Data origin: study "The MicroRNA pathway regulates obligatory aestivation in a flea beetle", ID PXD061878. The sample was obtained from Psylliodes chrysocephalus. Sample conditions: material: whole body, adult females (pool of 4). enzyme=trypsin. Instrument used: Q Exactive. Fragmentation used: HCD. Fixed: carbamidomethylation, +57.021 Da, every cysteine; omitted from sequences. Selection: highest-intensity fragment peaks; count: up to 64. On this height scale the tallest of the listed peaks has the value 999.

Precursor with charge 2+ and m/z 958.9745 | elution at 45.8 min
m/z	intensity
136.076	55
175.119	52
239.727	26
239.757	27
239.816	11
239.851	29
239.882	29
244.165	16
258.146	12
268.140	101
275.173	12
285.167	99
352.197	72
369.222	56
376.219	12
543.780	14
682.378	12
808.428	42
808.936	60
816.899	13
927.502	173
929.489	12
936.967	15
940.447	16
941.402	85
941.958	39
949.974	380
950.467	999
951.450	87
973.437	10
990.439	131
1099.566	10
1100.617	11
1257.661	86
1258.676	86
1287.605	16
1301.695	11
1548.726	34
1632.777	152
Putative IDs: {"QRPTFGMGDSLGGPFPPR": "90%"}
Chemical formula: C85H129N25O24S | Theoretical neutral mass: 1915.9363 Da | Mass error: -1.0 ppm | Matched intensity: 74% | Bond coverage: 6 of 17 | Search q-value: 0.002 | Organism: Psylliodes chrysocephalus | Observed mass: 1915.934 Da | Order not fixed by the main ion series: Q1-R2, P3-F5, G6-M7, G8-D9, S10-F15
Fragment annotation: 175.119 -> y1 | 369.222 -> y3 | 927.502 -> y9 | 1099.566 -> y11 | 1287.605 -> y13 | 1632.777 -> y16 | 816.899 -> y16 2+ | 285.167 -> b2 | 990.439 -> b9 | 1548.726 -> b15 | 352.197 -> y3-NH3 | 268.140 -> b2-NH3 | 973.437 -> b9-NH3 | 949.974 -> precursor-H2O 2+ | 950.467 -> precursor-NH3 2+ | 258.146 -> internal-SLG